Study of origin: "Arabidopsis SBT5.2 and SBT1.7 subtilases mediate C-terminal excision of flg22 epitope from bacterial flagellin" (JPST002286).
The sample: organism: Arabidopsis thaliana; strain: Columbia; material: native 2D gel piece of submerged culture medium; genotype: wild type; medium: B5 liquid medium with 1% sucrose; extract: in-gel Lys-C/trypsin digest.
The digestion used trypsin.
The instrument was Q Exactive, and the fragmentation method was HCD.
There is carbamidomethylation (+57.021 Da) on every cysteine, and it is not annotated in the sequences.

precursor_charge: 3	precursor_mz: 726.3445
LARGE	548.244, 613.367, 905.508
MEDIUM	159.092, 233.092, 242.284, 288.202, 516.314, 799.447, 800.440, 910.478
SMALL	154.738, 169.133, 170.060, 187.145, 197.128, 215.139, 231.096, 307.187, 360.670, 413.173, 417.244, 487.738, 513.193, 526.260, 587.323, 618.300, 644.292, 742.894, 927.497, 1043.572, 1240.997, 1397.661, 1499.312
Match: TGQEDLYEAQDQWPVELR
Estimated probability: 90%
Chemical formula: C95H141N25O34
Calculated monoisotopic mass: 2176.0073 Da
Explained intensity: 44%
Fragment ions: 159.09 imm(W), 169.13 internal PV-CO, 197.13 internal PV, 288.20 y2, 307.19 y5^2+, 417.24 y3, 513.19 b5-H2O, 516.31 y4, 613.37 y5, 644.29 b6, 799.45 y6, 910.48 y7-NH3, 927.50 y7